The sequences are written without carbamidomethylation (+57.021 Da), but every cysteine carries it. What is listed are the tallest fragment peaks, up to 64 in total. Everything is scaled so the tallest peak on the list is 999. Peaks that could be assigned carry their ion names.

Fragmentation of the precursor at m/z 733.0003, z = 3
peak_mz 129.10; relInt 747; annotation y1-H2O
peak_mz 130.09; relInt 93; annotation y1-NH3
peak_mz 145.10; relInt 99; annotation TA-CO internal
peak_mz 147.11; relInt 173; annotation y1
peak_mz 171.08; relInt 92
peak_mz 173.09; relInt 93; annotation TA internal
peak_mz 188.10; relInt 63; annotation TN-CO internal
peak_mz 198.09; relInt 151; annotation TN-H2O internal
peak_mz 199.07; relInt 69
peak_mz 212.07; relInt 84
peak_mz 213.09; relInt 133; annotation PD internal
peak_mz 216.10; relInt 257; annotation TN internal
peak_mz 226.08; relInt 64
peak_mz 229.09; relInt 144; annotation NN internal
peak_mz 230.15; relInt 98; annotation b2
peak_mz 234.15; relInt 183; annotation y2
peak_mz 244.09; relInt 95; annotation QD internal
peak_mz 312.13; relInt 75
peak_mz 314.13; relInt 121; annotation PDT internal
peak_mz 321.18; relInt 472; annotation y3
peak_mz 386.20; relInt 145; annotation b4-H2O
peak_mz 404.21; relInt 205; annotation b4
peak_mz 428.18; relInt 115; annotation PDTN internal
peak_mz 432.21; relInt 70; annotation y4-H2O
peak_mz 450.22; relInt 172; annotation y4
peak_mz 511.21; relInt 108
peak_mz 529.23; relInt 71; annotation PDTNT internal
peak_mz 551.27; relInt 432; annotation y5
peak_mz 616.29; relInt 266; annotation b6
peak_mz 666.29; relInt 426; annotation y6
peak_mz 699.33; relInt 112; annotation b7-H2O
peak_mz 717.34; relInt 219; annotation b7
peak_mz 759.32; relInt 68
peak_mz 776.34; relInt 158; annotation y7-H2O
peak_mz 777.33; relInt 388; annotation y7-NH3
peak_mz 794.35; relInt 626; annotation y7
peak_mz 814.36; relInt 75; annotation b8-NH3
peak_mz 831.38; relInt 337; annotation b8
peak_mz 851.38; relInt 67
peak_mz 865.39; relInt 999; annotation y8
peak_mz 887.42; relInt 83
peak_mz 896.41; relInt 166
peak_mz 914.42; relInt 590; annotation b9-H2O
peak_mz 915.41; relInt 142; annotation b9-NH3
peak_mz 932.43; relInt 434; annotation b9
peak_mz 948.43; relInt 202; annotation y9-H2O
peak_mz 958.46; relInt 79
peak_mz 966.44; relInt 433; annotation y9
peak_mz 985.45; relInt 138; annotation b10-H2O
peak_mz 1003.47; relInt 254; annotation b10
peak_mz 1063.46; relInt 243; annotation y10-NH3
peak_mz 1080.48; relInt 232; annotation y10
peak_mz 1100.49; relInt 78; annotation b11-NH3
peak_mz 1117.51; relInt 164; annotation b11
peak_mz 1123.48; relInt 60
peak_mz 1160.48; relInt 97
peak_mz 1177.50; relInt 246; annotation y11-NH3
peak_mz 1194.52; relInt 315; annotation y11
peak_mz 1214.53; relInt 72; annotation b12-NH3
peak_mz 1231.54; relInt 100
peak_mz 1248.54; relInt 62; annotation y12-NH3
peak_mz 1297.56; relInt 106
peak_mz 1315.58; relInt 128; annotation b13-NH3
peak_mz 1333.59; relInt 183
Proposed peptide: KTSSPDTNTANNTAQDTESSK (confidence 0.99)
Modified residues: none
Calculated mass: 2195.9778 Da
Backbone bonds with an ion: 17 of 20
Organism: Spodoptera frugiperda
Specificity: one end was not made by the enzyme
Stretches of unproven order: K1-T2, P5-D6

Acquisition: The study covers Spodoptera frugiperda and Trichoplusia ni. Sample details: strain: Sf21; material: cells; extract: tryptic peptides, high pH reversed-phase prefractionated; method: MaxQuant Andromeda peak list, HCD FTMS. Proteins were digested with trypsin. Multiply charged fragments may be listed at their singly charged m/z, since the data were charge-deconvoluted.